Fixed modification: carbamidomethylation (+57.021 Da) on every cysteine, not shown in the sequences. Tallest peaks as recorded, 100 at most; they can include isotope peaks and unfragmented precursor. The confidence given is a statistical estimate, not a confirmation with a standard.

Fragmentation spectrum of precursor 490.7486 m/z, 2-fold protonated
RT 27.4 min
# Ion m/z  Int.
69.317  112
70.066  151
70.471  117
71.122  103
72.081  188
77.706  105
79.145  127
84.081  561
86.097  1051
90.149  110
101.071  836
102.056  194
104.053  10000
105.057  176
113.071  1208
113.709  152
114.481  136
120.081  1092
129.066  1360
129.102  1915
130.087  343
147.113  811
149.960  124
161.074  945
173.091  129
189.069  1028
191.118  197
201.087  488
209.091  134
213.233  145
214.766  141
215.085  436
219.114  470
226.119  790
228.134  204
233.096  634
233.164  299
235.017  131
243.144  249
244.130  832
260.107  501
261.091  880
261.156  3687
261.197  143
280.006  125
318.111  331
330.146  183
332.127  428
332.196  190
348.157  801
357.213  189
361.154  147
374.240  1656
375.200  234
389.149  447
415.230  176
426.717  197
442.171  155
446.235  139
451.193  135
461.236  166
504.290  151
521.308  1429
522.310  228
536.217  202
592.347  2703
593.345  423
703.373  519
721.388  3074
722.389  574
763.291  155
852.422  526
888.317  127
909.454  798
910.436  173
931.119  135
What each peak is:
147.11  y1
261.16  y2
374.24  y3
521.31  y4
592.35  y5
721.39  y6
852.42  y7
426.72  y7(2+)
909.45  y8
129.07  b2
260.11  b3
389.15  b4
129.10  y1-18
130.09  y1-17
243.14  y2-18
244.13  y2-17
357.21  y3-17
703.37  y6-18
442.17  b5-18
101.07  a2
361.15  a4
161.07  internal GM-28
173.09  internal EA-28
189.07  internal GM
191.12  internal AF-28
201.09  internal EA
219.11  internal AF
228.13  internal LN
233.10  internal ME-28
261.09  internal ME
318.11  internal GME
330.15  internal EAF-18
332.13  internal MEA
332.20  internal AFL
348.16  internal EAF
461.24  internal EAFL
84.08  imm K-17
86.10  imm L/I
102.06  imm E
104.05  imm M
120.08  imm F
105.06  imm M M+1
522.31  y4 M+1
593.35  y5 M+1
722.39  y6 M+1
Best match: AGMEAFLNK - 99%
PTMs: none | Molecular formula: C43H69N11O13S | Bonds covered: 8 of 8 | Protein match: short-chain-enoyl-CoA hydratase (crt, B0M9N3) | Protein positions: 241-249 | Organism: Anaerostipes caccae | Precursor neutral mass: 979.483 Da

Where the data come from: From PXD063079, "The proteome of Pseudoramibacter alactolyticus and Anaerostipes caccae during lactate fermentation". Species listed for the study: Anaerostipes caccae and Pseudoramibacter alactolyticus. Sample details: material: cells; time: mid-exponential phase. Digestion was done with trypsin. Data were collected with HCD fragmentation on Q Exactive.